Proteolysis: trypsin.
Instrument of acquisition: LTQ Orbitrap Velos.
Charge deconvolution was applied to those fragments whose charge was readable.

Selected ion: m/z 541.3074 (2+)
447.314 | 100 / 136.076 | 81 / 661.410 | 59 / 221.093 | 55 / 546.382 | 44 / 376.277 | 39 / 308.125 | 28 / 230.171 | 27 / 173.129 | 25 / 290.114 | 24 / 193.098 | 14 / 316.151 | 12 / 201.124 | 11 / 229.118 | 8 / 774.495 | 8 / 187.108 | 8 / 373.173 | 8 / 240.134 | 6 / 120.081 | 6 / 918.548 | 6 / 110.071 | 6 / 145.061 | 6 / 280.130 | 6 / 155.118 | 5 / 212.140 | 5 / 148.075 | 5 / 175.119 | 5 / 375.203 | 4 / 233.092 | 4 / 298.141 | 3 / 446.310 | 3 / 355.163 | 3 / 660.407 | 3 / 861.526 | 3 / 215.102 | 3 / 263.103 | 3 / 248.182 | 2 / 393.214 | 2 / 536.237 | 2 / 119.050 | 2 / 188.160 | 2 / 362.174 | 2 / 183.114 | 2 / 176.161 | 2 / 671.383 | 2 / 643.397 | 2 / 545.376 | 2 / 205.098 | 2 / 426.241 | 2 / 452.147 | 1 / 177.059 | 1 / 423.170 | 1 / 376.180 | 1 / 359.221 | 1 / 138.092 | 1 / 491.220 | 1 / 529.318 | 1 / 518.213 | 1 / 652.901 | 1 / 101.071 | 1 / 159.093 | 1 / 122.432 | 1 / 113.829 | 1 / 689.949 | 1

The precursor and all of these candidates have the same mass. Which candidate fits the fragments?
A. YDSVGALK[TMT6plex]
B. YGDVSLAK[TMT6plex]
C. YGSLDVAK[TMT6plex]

Final answer: C, YGSLDVAK[TMT6plex].

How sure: 99%
Peak annotations: 447.31 = y2; 136.08 = imm(Y); 661.41 = y4; 221.09 = b2; 546.38 = y3; 376.28 = y1; 308.13 = b3; 230.17 = intact tag; 173.13 = internal SL-CO; 290.11 = b3-H2O; 193.10 = a2; 316.15 = internal SLD; 201.12 = internal SL; 229.12 = internal LD; 774.50 = y5; 187.11 = internal DV-CO; 373.17 = internal GSLD; 918.55 = y7; 145.06 = internal GS; 280.13 = a3; 298.14 = internal SLD-H2O; 861.53 = y6; 215.10 = internal DV; 536.24 = b5; 183.11 = internal SL-H2O; 643.40 = y4-H2O